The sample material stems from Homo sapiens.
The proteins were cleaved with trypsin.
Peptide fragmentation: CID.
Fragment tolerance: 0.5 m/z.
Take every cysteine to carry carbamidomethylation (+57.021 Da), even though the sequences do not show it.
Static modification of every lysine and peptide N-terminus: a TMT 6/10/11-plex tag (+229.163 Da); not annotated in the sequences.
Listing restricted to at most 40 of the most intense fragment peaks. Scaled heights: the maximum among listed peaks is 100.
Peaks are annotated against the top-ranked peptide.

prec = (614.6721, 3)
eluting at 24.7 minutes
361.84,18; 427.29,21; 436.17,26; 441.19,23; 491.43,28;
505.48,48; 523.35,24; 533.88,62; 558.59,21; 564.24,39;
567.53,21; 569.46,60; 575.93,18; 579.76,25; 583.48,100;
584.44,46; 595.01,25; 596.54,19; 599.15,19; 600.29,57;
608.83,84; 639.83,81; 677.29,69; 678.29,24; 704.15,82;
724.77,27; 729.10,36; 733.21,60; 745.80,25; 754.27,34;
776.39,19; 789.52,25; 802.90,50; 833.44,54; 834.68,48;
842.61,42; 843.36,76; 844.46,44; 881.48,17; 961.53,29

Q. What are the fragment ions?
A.
y3 +TCR	436.17
y4 +Q	564.24
y5 +L	677.29
y6 +V	776.39
y7 +G	833.44
y8 +Q	961.53
y13^2	729.10
b6	881.48
b6^2	441.19
b7^2 +Q	505.48
b8^2 +G	533.88
b9^2 +V	583.48
b10^2 +L	639.83
b11^2 +Q	704.15
b12^2 +T	754.27
b3-NH3	523.35
parent-H2O^3	608.83
y5 M+1	678.29

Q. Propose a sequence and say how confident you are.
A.
- RPGPLMQGVLQTCR (99%)

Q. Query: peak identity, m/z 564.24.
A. The ion y4 accounts for m/z 564.24: the last 4 residues (QTCR), charge 1+.

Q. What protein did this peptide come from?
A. Pleckstrin homology domain-containing family H member 3 (PLEKHH3, Q7Z736), residues 282 to 295.